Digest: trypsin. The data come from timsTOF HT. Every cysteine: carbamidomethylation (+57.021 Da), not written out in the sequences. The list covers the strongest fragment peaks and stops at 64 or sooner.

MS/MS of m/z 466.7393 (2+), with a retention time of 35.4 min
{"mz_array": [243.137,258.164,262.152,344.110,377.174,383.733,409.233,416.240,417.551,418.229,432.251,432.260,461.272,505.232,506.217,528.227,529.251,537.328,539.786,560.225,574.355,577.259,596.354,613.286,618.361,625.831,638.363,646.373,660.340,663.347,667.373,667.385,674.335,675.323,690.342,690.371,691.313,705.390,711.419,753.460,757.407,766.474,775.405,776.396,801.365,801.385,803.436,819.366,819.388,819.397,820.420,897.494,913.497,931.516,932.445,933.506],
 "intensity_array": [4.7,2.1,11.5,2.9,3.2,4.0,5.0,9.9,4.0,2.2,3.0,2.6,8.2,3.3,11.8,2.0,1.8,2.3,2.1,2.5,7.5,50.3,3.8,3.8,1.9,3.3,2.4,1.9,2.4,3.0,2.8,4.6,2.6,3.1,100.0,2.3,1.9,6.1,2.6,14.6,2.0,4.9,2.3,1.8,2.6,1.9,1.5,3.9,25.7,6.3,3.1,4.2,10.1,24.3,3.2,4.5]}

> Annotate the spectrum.
y2 +SR = 262.152, y3 +D = 377.174, y4 +E = 506.217, y5 +A = 577.259, y6 +I = 690.342, y7 +E = 819.388, b2 +LE = 243.137, y5-NH3 = 560.225, y7-H2O = 801.365

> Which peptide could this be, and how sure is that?
LEIAEDSR
Confidence in the match: firm, 99%

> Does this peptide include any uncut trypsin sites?
There are none.